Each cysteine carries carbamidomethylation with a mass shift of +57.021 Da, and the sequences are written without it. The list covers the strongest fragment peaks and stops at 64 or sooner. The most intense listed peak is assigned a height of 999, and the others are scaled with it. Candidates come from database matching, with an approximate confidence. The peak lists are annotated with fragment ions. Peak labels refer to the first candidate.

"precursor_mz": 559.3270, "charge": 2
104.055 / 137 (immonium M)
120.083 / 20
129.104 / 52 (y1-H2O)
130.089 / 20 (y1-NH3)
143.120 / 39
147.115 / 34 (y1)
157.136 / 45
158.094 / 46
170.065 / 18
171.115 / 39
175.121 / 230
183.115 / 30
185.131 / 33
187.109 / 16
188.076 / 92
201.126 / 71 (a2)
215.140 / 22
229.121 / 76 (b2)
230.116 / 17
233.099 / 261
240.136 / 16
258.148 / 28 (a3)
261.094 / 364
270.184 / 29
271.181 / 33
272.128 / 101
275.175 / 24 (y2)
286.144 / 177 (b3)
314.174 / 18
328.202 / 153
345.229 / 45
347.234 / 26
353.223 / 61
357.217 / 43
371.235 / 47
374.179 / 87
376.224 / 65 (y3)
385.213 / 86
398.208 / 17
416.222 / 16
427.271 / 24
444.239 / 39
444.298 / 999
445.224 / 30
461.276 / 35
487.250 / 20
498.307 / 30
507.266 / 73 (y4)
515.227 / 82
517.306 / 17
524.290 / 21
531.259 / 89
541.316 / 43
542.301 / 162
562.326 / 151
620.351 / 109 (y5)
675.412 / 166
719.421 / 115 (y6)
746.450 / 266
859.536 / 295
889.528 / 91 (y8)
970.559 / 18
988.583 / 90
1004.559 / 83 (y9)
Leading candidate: IDGLVIMTQK
Reliability: confident
Monoisotopic mass: 1116.6213 Da | Precursor error: +16.2 ppm | Cleavages seen: 9 of 9 | Protein: Ribosomal RNA small subunit methyltransferase A (rsmA, A0AAW9JXE1) | Protein positions: 149-158 | Measured neutral mass: 1116.639 Da | Order taken from the database: none
Probably co-isolated: MELAITNSLK (2+, m/z 560.31): 261.094 (b2), 347.234 (y3), 374.179 (b3), 461.276 (y4), 562.326 (y5), 675.412 (y6), 746.450 (y7), 859.536 (y8), 988.583 (y9)

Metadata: Conditions of this sample: material: bacterial cells; medium: meat simulation medium; time: exponential growth phase. Proteolytic enzyme: trypsin. Mass spectrometer: Q Exactive HF-X. Fragmentation method: HCD.